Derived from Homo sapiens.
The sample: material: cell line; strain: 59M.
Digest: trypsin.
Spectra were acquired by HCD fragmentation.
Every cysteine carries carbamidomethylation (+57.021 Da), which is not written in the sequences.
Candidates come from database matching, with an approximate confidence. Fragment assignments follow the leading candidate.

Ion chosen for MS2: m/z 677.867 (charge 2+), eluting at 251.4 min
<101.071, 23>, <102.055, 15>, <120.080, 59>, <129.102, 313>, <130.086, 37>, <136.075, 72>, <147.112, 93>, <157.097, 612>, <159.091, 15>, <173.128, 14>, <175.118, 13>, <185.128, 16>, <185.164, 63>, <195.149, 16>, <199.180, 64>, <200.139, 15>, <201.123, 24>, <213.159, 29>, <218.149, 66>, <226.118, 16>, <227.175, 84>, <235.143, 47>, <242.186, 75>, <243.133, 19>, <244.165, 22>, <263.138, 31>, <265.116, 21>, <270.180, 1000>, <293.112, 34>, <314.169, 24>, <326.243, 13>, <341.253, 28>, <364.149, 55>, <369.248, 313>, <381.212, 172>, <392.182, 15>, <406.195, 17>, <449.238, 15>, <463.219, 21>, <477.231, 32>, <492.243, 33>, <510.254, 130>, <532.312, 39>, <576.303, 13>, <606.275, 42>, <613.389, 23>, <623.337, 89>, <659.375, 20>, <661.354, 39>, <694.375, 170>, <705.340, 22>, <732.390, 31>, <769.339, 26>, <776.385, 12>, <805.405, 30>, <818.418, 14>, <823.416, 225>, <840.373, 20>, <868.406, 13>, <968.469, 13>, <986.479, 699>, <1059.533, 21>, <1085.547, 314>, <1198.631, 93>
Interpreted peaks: 147.112 y_1 +K, 218.149 y_2 +A, 381.212 y_3 +Y, 510.254 y_4 +E, 623.337 y_5 +L, 694.375 y_6 +A, 823.416 y_7 +E, 986.479 y_8 +Y, 1085.547 y_9 +V, 1198.631 y_10 +L, 157.097 b_1 +[+43.0058]-L, 270.180 b_2 +L, 369.248 b_3 +V, 532.312 b_4 +Y, 661.354 b_5 +E, 732.390 b_6 +A, 130.086 y_1-NH3, 200.139 y_2-H2O, 201.123 y_2-NH3, 492.243 y_4-H2O, 805.405 y_7-H2O, 968.469 y_8-H2O, 129.102 a_1, 242.186 a_2, 341.253 a_3, 185.128 int AL, 185.164 int LV-CO, 213.159 int LV, 235.143 int VY-CO, 243.133 int LE, 263.138 int VY, 265.116 int YE-CO, 293.112 int YE, 314.169 int EAL, 364.149 int YEA, 392.182 int VYE, 406.195 int LEY, 463.219 int VYEA, 477.231 int YEAL, 102.055 imm(E), 136.075 imm(Y)
Peptide: [+43.0058]-LLVYEALEYAK
Assignment confidence: 0.99
Mods: carbamylation on the N-terminus | Intensity explained: 90% | Cleavages seen: 10 of 10 | Protein: Regulator of microtubule dynamics protein 1 (RMDN1, Q96DB5) | Protein positions: 141-151 | Species: Homo sapiens | Neutral mass: 1353.719 Da | Order not shown by the fragments: none